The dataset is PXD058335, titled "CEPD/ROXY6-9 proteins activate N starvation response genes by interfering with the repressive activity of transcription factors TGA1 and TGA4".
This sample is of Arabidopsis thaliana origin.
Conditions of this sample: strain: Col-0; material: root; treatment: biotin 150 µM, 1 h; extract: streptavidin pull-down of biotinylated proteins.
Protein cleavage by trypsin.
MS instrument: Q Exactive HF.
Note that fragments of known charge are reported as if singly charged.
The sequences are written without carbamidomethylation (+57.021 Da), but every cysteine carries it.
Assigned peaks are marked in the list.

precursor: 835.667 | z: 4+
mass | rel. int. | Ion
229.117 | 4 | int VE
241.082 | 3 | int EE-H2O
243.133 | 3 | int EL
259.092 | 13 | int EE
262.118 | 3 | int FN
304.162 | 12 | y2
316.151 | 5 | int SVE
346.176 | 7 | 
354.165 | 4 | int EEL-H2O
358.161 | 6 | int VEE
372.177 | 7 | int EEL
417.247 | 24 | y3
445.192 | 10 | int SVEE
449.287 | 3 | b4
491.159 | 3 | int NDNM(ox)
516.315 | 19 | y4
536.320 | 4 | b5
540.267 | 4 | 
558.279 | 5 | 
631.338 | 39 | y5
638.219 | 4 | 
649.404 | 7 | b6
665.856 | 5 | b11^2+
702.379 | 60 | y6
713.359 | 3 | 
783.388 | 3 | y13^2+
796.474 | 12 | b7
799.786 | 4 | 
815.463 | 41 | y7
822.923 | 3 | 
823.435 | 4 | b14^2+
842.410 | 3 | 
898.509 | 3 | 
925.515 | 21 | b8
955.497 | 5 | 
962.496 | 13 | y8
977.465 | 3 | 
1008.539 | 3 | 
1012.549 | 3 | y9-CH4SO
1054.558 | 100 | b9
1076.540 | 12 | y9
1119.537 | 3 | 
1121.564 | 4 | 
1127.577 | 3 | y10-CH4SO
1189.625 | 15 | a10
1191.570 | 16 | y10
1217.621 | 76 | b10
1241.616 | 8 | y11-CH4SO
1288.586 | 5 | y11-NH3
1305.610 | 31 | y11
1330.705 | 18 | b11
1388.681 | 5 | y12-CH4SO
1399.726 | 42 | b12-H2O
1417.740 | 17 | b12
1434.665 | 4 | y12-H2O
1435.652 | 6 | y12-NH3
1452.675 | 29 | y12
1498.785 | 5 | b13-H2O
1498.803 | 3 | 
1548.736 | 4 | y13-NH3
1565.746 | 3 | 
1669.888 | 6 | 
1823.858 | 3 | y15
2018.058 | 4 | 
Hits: {"VIVHSLFEEYLSVEELFNDNM(ox)LADVIER": 0.99}
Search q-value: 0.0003
Observed mass: 3338.639 Da
Residues whose order the peaks leave open: V1-H4, E27-R28